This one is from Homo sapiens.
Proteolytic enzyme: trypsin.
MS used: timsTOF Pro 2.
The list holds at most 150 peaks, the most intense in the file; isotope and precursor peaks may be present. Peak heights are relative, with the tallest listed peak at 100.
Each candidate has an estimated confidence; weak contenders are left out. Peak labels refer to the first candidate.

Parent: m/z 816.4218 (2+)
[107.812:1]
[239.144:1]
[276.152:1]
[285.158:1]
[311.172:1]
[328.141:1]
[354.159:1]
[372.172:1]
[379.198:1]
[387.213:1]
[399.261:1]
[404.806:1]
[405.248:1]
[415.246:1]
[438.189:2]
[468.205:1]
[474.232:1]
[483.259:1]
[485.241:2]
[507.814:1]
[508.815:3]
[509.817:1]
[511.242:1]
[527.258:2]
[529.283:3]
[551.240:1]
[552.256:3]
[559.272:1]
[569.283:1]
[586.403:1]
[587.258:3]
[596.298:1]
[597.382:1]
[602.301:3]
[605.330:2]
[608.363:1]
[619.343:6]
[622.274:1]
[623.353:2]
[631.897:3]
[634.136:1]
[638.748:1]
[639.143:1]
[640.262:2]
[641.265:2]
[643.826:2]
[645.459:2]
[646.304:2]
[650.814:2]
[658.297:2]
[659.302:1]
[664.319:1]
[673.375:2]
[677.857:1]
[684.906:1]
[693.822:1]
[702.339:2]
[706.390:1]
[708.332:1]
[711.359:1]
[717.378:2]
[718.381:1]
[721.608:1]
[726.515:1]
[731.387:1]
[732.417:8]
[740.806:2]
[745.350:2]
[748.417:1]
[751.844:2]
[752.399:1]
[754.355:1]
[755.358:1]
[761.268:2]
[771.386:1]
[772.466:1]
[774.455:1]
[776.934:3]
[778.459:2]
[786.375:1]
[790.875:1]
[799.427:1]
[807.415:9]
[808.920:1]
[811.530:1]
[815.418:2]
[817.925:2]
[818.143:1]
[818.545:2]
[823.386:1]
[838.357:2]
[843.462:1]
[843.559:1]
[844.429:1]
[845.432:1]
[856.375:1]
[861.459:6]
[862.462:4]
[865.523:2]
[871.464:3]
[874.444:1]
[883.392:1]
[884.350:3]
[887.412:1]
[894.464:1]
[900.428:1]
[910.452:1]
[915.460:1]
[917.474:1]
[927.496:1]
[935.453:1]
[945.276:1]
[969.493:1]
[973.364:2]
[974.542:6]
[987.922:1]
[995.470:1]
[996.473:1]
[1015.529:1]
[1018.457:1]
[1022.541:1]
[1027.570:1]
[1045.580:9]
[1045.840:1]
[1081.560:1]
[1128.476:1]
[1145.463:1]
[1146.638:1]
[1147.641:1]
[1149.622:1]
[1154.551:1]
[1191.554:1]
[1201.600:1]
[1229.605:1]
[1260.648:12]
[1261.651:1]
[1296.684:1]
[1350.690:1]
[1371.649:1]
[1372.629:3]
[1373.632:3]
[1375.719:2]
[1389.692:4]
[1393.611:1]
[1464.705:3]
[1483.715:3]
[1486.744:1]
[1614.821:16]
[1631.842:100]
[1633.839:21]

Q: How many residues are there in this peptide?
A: Residue count: 14.

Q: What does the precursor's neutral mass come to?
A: It is 1630.829 Da, since (m/z − 1.00728) × 2 gives that value.

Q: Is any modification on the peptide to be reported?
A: No.

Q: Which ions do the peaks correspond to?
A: 276.15 y2 | 619.34 y5 | 732.42 y6 | 861.46 y7 | 974.54 y8 | 1045.58 y9 | 1146.64 y10 | 1389.69 y12 | 372.17 b3 | 587.26 b5 | 658.30 b6 | 771.39 b7 | 900.43 b8 | 602.30 y5-NH3 | 844.43 y7-NH3 | 1027.57 y9-H2O | 354.16 b3-H2O | 468.21 b4-H2O | 754.36 b7-NH3 | 883.39 b8-NH3 | 807.42 prec-H2O²⁺ | 1631.84 prec | 659.30 b6 iso1 | 755.36 b7-NH3 iso1 | 845.43 y7-NH3 iso1 | 862.46 y7 iso1 | 1147.64 y10 iso1

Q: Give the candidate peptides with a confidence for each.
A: ELENTALELSQKEK
Confidence in the match: 0.99
Not ruled out: none found

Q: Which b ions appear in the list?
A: b3, b5, b6, b7 and b8.

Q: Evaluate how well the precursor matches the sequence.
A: m/z (calc) = 816.4280; error = -7.6 ppm.